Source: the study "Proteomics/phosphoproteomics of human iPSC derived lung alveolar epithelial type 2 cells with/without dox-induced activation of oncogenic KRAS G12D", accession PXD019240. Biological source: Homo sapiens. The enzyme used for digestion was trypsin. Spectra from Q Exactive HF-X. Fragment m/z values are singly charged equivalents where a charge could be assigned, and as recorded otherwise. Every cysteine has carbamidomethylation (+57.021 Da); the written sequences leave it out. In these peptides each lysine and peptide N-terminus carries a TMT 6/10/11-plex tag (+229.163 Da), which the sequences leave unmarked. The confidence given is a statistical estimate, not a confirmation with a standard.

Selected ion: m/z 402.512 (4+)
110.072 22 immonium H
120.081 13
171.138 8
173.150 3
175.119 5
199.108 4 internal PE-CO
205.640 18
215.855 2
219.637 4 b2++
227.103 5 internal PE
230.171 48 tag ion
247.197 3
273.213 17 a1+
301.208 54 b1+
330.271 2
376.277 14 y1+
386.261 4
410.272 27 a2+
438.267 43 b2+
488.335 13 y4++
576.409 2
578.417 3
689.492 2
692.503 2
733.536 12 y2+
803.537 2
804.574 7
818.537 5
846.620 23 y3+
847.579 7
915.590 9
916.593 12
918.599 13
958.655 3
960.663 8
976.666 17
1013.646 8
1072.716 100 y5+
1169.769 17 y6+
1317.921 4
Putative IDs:
- AHPPELKK (confident)
Modified residues: only the fixed ones | Formula: C66[13C]12H130N15[15N]3O17 | Explained intensity: 71% | Bonds covered: 7 of 7 | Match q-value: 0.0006 | Measured neutral mass: 1606.019 Da | Residues the ladder does not order: none